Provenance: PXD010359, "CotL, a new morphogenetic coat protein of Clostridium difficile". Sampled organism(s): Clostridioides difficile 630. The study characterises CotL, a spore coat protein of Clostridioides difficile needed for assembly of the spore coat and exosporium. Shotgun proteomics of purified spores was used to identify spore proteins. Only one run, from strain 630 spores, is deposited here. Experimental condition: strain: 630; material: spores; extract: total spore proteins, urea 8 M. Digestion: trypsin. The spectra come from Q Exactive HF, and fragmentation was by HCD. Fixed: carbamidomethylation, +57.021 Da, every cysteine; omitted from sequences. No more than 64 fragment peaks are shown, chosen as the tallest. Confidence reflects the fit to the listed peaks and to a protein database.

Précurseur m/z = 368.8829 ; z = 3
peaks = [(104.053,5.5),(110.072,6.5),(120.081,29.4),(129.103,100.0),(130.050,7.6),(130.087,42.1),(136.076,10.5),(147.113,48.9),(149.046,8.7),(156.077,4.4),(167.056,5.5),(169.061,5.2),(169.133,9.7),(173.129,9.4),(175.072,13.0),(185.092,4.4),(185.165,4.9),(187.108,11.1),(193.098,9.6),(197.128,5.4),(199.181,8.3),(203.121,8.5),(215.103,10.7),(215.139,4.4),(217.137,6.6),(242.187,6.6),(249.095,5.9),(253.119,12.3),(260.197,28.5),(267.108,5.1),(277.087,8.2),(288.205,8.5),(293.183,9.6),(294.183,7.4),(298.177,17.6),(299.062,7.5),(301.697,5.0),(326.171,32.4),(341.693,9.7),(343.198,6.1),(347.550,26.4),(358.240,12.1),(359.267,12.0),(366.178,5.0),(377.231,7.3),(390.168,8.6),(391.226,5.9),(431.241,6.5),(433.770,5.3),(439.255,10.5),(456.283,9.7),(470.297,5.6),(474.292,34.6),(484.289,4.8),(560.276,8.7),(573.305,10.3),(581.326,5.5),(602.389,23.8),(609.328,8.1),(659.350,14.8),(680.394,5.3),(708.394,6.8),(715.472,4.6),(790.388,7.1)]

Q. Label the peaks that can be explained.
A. 104.053 M immonium | 129.103 y1-H2O | 130.087 y1-NH3 | 147.113 y1 | 242.187 y2-H2O | 260.197 y2 | 277.087 b2 | 293.183 y5-NH3^2 | 301.697 y5^2 | 326.171 b3-CH4SO | 343.198 KDV internal | 347.550 p-CH4SO^3 | 358.240 y6^2 | 359.267 y3 | 390.168 b3 | 439.255 b4-CH4SO | 456.283 y4-H2O | 470.297 y8-H2O^2 | 474.292 y4 | 602.389 y5 | 715.472 y6

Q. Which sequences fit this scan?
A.
* M(ox)ELIKDVIK: 99%

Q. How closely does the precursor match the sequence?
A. The deviation from the calculated m/z of 368.8826 is +0.8 ppm.

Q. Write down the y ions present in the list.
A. y1, y2, y3, y4, y5 and y6.

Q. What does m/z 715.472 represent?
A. m/z 715.472 represents y6, namely the last 6 residues (IKDVIK), charge 1+.